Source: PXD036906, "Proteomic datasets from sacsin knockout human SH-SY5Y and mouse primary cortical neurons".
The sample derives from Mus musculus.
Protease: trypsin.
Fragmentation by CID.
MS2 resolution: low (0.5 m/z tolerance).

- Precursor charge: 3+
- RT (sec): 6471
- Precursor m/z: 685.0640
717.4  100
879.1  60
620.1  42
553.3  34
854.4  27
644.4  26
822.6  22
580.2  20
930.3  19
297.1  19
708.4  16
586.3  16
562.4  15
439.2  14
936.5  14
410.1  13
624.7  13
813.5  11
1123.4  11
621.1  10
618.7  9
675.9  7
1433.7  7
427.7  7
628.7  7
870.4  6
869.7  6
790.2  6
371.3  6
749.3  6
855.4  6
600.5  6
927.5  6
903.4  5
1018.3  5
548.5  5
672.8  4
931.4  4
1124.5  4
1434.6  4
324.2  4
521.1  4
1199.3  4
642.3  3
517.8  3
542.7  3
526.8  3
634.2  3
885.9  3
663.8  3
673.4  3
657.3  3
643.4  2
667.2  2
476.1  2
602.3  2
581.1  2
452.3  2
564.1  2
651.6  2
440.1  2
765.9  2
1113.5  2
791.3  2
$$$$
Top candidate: [+229.1629]-ITTVPLPTAPNVPIIDY (high, 90%)
Precursor error: -0.4 ppm | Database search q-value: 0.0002 | Protein match: Cytoplasmic dynein 1 heavy chain 1 (Dync1h1, Q9JHU4) | Species: Mus musculus | Measured neutral mass: 2052.170 Da | Termini: one end was not made by the enzyme
Assigned peaks:
297.1,y2
410.1,y3
517.8,b8-H2O^2+
526.8,b8^2+
553.3,b9-H2O^2+
562.4,b9^2+
620.1,y5
621.1,y5 isotope
644.4,b4
708.4,b12-H2O^2+
717.4,b12^2+
813.5,b14-H2O^2+
822.6,b14^2+
854.4,b6
855.4,b6 isotope
879.1,b15^2+
927.5,b16-H2O^2+
930.3,y8
931.4,y8 isotope
936.5,b16^2+
1123.4,b9
1124.5,b9 isotope
1199.3,y11
1433.7,b12
1434.6,b12 isotope